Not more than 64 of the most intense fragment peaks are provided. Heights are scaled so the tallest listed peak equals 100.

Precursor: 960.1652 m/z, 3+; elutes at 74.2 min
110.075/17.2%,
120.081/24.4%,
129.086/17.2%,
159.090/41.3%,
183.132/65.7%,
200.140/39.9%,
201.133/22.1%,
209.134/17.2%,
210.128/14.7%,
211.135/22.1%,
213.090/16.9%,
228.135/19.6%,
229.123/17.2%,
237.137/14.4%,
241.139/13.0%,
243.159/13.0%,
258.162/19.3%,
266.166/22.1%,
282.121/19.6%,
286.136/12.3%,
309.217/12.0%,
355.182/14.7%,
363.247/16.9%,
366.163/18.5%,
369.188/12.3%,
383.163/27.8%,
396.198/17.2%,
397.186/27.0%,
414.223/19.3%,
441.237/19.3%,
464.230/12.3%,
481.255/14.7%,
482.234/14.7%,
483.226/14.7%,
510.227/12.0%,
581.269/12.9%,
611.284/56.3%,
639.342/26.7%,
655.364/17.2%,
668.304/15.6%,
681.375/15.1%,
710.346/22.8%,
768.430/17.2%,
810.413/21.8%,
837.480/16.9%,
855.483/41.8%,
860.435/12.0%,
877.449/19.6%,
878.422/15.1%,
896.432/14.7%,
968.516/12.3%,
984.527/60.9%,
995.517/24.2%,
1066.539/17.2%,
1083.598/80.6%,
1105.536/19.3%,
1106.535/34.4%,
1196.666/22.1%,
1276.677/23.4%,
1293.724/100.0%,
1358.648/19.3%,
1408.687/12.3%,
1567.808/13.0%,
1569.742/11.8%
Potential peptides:
* QVWVTSGHVEVFTDPLVESLNTHKR | probable
Chemical formula: C129H200N36O39 | Mass error: -1.2 ppm | Intensity explained: 44% | Bonds covered: 7 of 24 | Protein match: Glycine--tRNA ligase (glyQS, Q8NNC6) | Location: 74-98 | Taxon: Corynebacterium glutamicum | Neutral mass: 2877.474 Da
Interpreted peaks: y_5 (655.364); y_7 +SL (855.483); y_8 +E (984.527); y_9 +V (1083.598); y_10 +L (1196.666); y_11 +P (1293.724); b_2 +QV (228.135); y_7-H2O (837.480); b_2-H2O (210.128); b_3-H2O (396.198); b_3-NH3 (397.186); b_8-NH3 (878.422); b_10-H2O (1105.536); b_10-NH3 (1106.535); a_2 (200.140); int(DP) (213.090); int(HV) (237.137); int(SGH) (282.121); int(NTHK) (481.255); immonium F (120.081); immonium W (159.090)

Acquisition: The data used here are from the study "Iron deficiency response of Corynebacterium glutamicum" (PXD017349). The sample under study is from Corynebacterium glutamicum ATCC 13032. Sample details: strain: ATCC 13032; genotype: wild type; material: cells; medium: glucose minimal medium; time: late exponential phase; treatment: regular iron; dose: 36 µM iron. The peptides come from proteins digested with trypsin. Instrument = TripleTOF 6600.